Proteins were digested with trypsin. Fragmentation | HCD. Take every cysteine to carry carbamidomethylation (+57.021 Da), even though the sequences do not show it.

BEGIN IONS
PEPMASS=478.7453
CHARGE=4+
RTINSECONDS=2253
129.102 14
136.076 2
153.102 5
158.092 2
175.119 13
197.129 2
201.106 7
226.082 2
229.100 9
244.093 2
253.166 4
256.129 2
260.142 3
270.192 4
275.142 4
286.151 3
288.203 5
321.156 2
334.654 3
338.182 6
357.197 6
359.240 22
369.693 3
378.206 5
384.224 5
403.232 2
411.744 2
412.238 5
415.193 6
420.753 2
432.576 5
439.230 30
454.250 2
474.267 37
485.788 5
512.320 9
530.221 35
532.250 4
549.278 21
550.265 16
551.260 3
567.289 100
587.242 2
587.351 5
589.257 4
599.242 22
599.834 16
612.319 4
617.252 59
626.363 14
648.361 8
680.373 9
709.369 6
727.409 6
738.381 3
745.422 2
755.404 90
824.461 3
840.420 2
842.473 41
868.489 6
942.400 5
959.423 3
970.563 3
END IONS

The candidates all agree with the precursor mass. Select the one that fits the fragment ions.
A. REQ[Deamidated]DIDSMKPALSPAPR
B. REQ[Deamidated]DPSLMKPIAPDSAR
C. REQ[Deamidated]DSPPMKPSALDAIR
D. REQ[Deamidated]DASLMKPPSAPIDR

The answer is C.

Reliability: 99%
Ions assigned:
- y1-NH3, 158.092
- y1, 175.119
- int. PM-CO, 201.106
- int. PM, 229.100
- int. PSA, 256.129
- int. MK, 260.142
- y2-H2O, 270.192
- b2, 286.151
- y2, 288.203
- int. PMK, 357.197
- y3, 359.240
- int. KPSA, 384.224
- b3, 415.193
- y12+++, 432.576
- int. PPMK, 454.250
- y4, 474.267
- y9++, 485.788
- b4, 530.221
- y5, 587.351
- a5, 589.257
- b5-H2O, 599.242
- y11++, 599.834
- int. PMKPSA, 612.319
- b5, 617.252
- y12++, 648.361
- y7-H2O, 727.409
- y7, 745.422
- y8-H2O, 824.461
- y8, 842.473
- b8, 942.400
- y9, 970.563